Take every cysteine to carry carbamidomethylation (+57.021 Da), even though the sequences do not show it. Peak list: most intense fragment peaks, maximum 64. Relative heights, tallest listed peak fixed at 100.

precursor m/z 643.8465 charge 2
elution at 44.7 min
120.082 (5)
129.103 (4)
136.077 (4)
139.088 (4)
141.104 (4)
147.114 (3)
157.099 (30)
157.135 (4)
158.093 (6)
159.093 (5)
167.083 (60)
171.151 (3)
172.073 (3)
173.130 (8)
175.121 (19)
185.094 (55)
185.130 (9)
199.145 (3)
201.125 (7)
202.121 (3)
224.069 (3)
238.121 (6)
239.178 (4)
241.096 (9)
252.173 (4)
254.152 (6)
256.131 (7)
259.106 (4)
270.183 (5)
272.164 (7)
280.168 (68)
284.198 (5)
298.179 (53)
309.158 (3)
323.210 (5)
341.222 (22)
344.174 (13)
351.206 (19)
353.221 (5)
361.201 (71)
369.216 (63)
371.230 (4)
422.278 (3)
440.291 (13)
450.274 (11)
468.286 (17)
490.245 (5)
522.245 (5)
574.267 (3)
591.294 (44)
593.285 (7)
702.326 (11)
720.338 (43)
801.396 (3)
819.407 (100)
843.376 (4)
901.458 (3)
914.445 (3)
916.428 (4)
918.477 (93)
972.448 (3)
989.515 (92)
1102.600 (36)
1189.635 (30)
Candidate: PSLAVVETEWR
Confidence in the match: 0.99
PTMs: none; Chemical formula: C58H91N15O18; Monoisotopic mass: 1285.6667 Da; Protein match: Dematin (DMTN, Q08495); Residues: 196-206; Organism: Homo sapiens; Neutral mass: 1285.678 Da
Matched peaks: [(175.121, "y1"), (361.201, "y2"), (490.245, "y3"), (591.294, "y4"), (720.338, "y5"), (819.407, "y6"), (918.477, "y7"), (989.515, "y8"), (1102.600, "y9"), (1189.635, "y10"), (185.094, "b2"), (298.179, "b3"), (369.216, "b4"), (468.286, "b5"), (158.093, "y1-NH3"), (344.174, "y2-NH3"), (574.267, "y4-NH3"), (702.326, "y5-H2O"), (801.396, "y6-H2O"), (901.458, "y7-NH3"), (167.083, "b2-H2O"), (280.168, "b3-H2O"), (351.206, "b4-H2O"), (450.274, "b5-H2O"), (157.099, "a2"), (270.183, "a3"), (341.222, "a4"), (440.291, "a5"), (157.135, "int. LA-CO"), (171.151, "int. VV-CO"), (173.130, "int. SL-CO"), (185.130, "int. LA"), (199.145, "int. VV"), (201.125, "int. SL"), (254.152, "int. SLA-H2O"), (272.164, "int. SLA"), (284.198, "int. LAV"), (371.230, "int. SLAV"), (159.093, "imm(W)")]

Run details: Sampled organism(s): Homo sapiens. Fragmentation | HCD.